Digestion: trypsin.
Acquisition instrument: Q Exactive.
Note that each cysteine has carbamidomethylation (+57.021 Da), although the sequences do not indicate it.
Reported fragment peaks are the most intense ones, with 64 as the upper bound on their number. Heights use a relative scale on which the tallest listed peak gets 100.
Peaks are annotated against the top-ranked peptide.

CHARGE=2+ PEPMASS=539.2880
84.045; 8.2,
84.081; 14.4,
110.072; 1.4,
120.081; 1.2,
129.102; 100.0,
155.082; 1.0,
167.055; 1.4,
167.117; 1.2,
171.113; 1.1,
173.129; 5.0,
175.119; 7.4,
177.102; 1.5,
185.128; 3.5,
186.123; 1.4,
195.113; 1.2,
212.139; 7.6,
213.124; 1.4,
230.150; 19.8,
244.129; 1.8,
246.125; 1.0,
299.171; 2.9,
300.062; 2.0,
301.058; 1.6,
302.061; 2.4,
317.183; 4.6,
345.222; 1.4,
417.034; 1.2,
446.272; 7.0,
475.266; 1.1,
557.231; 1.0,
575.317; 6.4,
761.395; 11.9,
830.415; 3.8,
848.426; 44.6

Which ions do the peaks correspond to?
y1 (175.119) | y3 (345.222) | y4 (446.272) | y5 (575.317) | y6 (761.395) | y7 (848.426) | b2 (230.150) | b3 (317.183) | y7-H2O (830.415) | b2-H2O (212.139) | b2-NH3 (213.124) | b3-H2O (299.171) | int(AV) (171.113) | imm E-H2O (84.045) | imm K-NH3 (84.081)

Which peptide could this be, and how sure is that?
1. TKSWETAVR | secure, 99%

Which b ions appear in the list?
b2 and b3.

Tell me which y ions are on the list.
y1, y3, y4, y5, y6 and y7.